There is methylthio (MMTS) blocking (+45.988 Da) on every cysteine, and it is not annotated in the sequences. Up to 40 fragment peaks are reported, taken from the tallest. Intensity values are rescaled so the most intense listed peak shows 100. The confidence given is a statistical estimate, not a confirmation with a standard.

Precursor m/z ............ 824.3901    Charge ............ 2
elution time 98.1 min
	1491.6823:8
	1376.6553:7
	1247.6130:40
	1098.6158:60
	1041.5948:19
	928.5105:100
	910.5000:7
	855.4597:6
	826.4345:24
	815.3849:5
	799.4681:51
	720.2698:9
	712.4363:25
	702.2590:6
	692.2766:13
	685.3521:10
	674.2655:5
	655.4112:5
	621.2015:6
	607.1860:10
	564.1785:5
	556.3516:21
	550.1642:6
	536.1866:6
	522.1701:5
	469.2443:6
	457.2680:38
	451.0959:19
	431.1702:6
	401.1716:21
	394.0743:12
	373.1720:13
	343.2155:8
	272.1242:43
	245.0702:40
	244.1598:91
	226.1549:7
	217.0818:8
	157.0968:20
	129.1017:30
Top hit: GVDECGIESGVVGGVPK
Confidence in the match: 99%
Close rivals: none
Modified residues: only the fixed ones | Molecular formula: C68H114N18O25S2 | Theoretical neutral mass: 1646.7644 Da | Matched intensity: 69%
What each peak is:
	1491.6823:8 y15
	1376.6553:7 y14
	1247.6130:40 y13
	1098.6158:60 y12
	1041.5948:19 y11
	928.5105:100 y10
	910.5000:7 y10-H2O
	855.4597:6 none
	826.4345:24 none
	815.3849:5 precursor-H2O++
	799.4681:51 y9
	720.2698:9 b7
	712.4363:25 y8
	702.2590:6 b7-H2O
	692.2766:13 a7
	685.3521:10 none
	674.2655:5 none
	655.4112:5 y7
	621.2015:6 none
	607.1860:10 b6
	564.1785:5 none
	556.3516:21 y6
	550.1642:6 b5
	536.1866:6 none
	522.1701:5 a5
	469.2443:6 none
	457.2680:38 none
	451.0959:19 DECG internal
	431.1702:6 none
	401.1716:21 b4
	394.0743:12 DEC internal
	373.1720:13 a4
	343.2155:8 none
	272.1242:43 b3
	245.0702:40 none
	244.1598:91 none
	226.1549:7 y2-H2O
	217.0818:8 ES internal
	157.0968:20 b2
	129.1017:30 a2

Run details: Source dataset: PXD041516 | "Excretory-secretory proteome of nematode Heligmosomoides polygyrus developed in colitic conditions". In terms of species, the sample is from Heligmosomoides polygyrus bakeri. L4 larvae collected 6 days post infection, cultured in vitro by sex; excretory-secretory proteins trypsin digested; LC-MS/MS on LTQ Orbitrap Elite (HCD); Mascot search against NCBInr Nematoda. Recorded for this sample: material: excretory-secretory products; time: L4 stage (6 days post infection). Proteins were cut into peptides with trypsin. The experiment used LTQ Orbitrap Elite as its mass spectrometer.